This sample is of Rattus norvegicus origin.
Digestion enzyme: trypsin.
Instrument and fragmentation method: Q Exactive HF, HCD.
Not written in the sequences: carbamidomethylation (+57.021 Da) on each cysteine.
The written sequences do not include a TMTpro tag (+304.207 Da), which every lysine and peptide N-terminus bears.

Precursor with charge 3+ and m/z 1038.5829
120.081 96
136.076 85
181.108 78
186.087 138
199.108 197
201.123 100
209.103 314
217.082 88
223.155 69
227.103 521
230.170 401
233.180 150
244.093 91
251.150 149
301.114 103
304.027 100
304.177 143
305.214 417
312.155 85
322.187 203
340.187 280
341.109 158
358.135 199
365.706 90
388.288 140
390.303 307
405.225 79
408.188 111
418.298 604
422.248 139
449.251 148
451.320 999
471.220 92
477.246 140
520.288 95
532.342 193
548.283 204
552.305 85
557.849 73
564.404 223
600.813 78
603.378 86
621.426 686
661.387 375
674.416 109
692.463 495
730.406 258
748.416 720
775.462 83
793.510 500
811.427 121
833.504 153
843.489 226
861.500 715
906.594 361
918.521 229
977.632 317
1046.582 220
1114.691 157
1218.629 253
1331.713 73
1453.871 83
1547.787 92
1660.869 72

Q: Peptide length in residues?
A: It contains 24 residues.

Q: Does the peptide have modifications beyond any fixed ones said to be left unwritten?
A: None.

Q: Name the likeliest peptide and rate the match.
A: INESIGQGDLSELPELHALTAGLK (0.99)

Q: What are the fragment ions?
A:
ion	m/z
y1	451.320
y2	564.404
y3	621.426
y4	692.463
y5	793.510
y6	906.594
y7	977.632
y8	1114.691
y8++	557.849
y11	1453.871
b1	418.298
b2	532.342
b3	661.387
b4	748.416
b5	861.500
b6	918.521
b7	1046.582
b9	1218.629
b10	1331.713
b12	1547.787
b13	1660.869
y12-NH3++	775.462
b4-H2O	730.406
b5-H2O	843.489
a1	390.303
a5	833.504
int. HA-CO	181.108
int. GQ	186.087
int. PE-CO	199.108
int. SI	201.123
int. HA	209.103
int. ES	217.082
int. LH-CO	223.155
int. PE	227.103
int. NE	244.093
int. LH	251.150
int. QGD	301.114
int. LHA	322.187
int. ELP	340.187
int. GQGD	358.135
int. PELH	477.246
int. PELHA	548.283
cleaved tag	305.214